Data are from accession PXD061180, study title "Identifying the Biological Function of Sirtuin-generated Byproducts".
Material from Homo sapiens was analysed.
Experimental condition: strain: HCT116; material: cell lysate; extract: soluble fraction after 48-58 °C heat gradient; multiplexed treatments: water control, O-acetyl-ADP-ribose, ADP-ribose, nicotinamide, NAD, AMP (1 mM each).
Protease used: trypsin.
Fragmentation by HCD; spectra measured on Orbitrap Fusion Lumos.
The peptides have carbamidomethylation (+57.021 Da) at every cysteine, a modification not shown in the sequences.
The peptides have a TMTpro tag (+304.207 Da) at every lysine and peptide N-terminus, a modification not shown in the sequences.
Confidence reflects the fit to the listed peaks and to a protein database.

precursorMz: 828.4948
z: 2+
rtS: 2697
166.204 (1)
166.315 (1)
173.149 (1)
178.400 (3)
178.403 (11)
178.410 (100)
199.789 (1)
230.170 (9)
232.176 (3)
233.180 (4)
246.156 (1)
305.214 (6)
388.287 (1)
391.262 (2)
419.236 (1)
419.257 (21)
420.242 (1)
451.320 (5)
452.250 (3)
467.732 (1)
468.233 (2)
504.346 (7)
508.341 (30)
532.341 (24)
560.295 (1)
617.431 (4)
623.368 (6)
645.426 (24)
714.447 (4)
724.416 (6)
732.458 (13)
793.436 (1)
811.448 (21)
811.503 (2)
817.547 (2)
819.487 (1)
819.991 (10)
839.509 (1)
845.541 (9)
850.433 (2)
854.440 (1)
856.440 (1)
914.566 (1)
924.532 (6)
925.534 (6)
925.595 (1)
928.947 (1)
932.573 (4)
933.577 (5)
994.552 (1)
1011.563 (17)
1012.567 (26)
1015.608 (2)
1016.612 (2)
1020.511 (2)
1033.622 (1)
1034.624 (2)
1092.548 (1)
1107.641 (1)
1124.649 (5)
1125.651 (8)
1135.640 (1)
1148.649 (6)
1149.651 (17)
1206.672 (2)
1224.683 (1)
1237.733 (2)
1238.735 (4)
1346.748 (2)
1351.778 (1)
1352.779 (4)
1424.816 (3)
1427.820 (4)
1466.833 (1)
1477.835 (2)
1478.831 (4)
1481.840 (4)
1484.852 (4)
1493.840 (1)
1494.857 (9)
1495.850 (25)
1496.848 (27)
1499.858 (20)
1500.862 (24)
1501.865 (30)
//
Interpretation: NLISISTDGK
Estimated confidence: very high
Modifications: only the fixed ones
Elemental formula: C60[13C]14H128N14[15N]4O23
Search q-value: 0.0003
Protein match: Cytoplasmic dynein 1 intermediate chain 2 (DYNC1I2, Q13409)
Protein positions: 397-406
Species: Homo sapiens
Observed mass: 1654.975 Da
Peptide ends: one end was not made by the enzyme
Fragment matches:
  305.214 intact tag
  391.262 a(1)
  419.257 b(1)
  451.320 y(1)
  504.346 a(2)
  508.341 y(2)
  532.341 b(2)
  617.431 a(3)
  623.368 y(3)
  645.426 b(3)
  714.447 b(4)-H2O
  724.416 y(4)
  732.458 b(4)
  793.436 y(5)-H2O
  811.448 y(5)
  817.547 a(5)
  819.487 p-H2O(2+)
  845.541 b(5)
  914.566 b(6)-H2O
  924.532 y(6)
  925.534 y(6) M+1
  932.573 b(6)
  1011.563 y(7)
  1015.608 b(7)-H2O
  1016.612 b(7)-H2O M+1
  1033.622 b(7)
  1034.624 b(7) M+1
  1124.649 y(8)
  1148.649 b(8)
  1237.733 y(9)